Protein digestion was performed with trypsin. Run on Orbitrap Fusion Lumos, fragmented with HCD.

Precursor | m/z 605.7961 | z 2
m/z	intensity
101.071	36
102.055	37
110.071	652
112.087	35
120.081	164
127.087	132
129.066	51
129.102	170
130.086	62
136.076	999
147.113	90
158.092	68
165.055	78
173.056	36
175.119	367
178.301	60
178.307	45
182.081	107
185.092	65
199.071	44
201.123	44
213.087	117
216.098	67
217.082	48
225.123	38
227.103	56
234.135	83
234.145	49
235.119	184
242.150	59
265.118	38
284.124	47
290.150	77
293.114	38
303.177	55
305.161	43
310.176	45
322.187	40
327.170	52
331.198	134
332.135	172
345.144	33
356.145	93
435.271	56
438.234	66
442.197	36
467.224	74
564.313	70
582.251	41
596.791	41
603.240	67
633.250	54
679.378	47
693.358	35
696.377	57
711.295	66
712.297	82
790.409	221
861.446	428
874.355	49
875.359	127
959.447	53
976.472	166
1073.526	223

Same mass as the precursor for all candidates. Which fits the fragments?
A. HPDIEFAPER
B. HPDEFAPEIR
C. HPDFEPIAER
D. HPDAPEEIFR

The answer is D, HPDAPEEIFR. Matched b and y fragment ions: 5 for A, 5 for B, 5 for C and 10 for D.

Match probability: 99%
Annotated peaks: y1 at 175.119 | y2 at 322.187 | y3 at 435.271 | y4 at 564.313 | y5 at 693.358 | y6 at 790.409 | y7 at 861.446 | y8 at 976.472 | y9 at 1073.526 | b2 at 235.119 | y1-NH3 at 158.092 | y2-NH3 at 305.161 | y8-NH3 at 959.447 | b3-H2O at 332.135 | parent-H2O 2+ at 596.791 | internal PD-CO at 185.092 | internal PD at 213.087 | internal PE at 227.103 | internal PDA at 284.124 | internal PEE at 356.145 | imm(E) at 102.055 | imm(H) at 110.071 | imm(R-NH3) at 112.087 | imm(F) at 120.081